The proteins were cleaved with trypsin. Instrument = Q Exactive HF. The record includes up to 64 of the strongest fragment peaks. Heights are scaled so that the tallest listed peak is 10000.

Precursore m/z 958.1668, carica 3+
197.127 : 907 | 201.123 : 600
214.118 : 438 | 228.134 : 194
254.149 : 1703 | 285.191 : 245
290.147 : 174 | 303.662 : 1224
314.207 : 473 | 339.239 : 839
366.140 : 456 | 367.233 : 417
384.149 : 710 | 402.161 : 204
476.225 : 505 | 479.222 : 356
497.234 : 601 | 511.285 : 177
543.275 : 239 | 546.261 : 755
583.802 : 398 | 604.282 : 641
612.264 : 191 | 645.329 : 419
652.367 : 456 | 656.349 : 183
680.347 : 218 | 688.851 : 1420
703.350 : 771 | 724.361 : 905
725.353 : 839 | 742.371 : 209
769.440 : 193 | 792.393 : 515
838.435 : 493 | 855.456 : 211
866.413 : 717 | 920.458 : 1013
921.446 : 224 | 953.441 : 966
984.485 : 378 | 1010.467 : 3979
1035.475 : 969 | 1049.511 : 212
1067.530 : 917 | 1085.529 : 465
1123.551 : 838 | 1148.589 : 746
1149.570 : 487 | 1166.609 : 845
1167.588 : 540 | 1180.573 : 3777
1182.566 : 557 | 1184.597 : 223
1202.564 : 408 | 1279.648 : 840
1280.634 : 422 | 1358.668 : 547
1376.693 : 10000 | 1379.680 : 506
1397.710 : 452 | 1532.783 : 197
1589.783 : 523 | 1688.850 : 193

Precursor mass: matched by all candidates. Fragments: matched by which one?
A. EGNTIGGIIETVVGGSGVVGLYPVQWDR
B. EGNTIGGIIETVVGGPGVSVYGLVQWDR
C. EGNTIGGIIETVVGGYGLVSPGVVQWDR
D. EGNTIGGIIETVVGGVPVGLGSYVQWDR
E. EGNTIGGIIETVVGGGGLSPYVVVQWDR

D. Matching the b and y ions to the spectrum gives 14 for A, 14 for B, 14 for C, 17 for D and 14 for E.

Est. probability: 99%
Identified fragments:
- VP internal, 197.127
- VGG internal, 214.118
- VQ internal, 228.134
- GVP internal, 254.149
- y2, 290.147
- PVGL internal, 367.233
- b4-H2O, 384.149
- b4, 402.161
- y3, 476.225
- b5-H2O, 497.234
- PVGLGS internal, 511.285
- y4, 604.282
- b7-NH3, 612.264
- y12 2+, 688.851
- y5, 703.350
- b8-H2O, 724.361
- b8-NH3, 725.353
- b8, 742.371
- b9-NH3, 838.435
- b9, 855.456
- y6, 866.413
- y7, 953.441
- y8, 1010.467
- b11-H2O, 1067.530
- y9, 1123.551
- b12-H2O, 1166.609
- b12-NH3, 1167.588
- y10, 1180.573
- y11, 1279.648
- y12-H2O, 1358.668
- y12, 1376.693
- b15, 1397.710
- y14, 1532.783
Probably mixed in: SILLSMGQTVDIIDTNIKEGDVVQIIDGAFVGQEGR, 4+, precursor 958.50. Ions: b2 201.123, b3 314.207, y5 546.261, y6 645.329, y7 792.393, y9 920.458